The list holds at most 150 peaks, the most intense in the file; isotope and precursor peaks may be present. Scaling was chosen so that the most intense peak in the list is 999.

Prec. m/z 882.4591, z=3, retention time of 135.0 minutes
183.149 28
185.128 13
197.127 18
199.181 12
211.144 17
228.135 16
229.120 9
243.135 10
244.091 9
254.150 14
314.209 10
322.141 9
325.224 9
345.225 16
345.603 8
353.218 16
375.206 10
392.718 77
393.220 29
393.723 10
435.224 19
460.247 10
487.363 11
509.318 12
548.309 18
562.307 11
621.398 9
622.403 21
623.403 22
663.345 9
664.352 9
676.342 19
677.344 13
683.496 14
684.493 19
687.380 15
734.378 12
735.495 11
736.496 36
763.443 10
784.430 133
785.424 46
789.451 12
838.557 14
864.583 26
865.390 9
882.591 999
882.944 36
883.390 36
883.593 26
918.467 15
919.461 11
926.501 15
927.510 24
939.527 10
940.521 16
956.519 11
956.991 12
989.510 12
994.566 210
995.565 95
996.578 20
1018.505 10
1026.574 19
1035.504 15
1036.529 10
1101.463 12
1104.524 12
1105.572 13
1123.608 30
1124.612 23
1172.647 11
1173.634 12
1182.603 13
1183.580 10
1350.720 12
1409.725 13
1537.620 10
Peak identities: 994.566 (y10); 784.430 (y8); 995.565 (y10 iso1); 392.718 (y8^2+); 1123.608 (y11); 393.220 (y8^2+ iso1); 183.149 (internal-PI-28); 1124.612 (y11 iso1); 676.342 (internal-PGFFLN); 211.144 (internal-PI); 353.218 (b4-18); 345.225 (y3); 228.135 (internal-LN); 687.380 (y7); 1035.504 (b10); 254.150 (b3-18); 677.344 (internal-PGFFLN iso1); 185.128 (b2); 1409.725 (b13); 1350.720 (y13); 734.378 (b7); 956.519 (y18^2+); 562.307 (y11^2+); 243.135 (internal-LE); 460.247 (y4); 393.723 (y8^2+ iso2); 663.345 (b6)
First choice: LASVYEAPGFFLNLEPIPGAVDAVR
Confidence: probable, 90%
Modifications: none | Molecular formula: C124H189N29O35 | Monoisotopic mass: 2644.3901 Da | Intensity explained: 33% | Backbone bonds with an ion: 12 of 24

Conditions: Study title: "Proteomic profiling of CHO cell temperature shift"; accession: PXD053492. Organism of origin: Cricetulus griseus. Conditions of this sample: strain: CHO-K1 (monoclonal antibody producing); material: cells; medium: SFM-II; treatment: 37 °C (no shift). The peptides come from proteins digested with trypsin. Instrument: Orbitrap Eclipse, HCD.